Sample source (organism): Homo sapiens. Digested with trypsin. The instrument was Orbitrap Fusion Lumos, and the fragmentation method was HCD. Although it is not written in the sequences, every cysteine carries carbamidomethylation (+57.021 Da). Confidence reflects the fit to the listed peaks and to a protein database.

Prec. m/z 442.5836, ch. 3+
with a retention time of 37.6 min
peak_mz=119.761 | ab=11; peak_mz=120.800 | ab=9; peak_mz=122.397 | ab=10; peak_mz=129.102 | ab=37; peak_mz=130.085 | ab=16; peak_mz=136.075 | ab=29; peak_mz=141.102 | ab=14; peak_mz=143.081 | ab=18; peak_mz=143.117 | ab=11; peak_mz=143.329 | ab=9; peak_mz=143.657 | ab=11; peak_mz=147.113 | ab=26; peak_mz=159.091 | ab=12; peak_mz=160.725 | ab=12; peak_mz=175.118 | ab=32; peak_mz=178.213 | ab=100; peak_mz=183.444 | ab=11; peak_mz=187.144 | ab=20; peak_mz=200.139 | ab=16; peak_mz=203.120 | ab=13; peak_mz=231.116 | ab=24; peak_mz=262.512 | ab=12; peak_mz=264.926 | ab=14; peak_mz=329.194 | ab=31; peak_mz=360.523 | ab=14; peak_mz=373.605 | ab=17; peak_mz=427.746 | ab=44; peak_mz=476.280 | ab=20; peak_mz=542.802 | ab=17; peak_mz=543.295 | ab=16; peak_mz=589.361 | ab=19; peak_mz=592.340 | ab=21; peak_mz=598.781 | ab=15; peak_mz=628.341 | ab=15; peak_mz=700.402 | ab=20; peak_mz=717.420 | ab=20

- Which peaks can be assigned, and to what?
    147.11 y1 +K
  476.28 y3 +SK(+114.04)
  589.36 y4 +L
  717.42 y5 +Q
  427.75 y6(2+) +H
  542.80 y8(2+) +MV
  592.34 y9(2+) +V
  143.08 b2 +AA
  129.10 y1-H2O
  130.09 y1-NH3
  700.40 y5-NH3

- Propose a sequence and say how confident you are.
  AAVMVHQLSK(+114.04)K
How sure: 99%

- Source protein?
  Catenin beta-1 (CTNNB1, P35222), residues 171 to 181.

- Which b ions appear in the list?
  b2.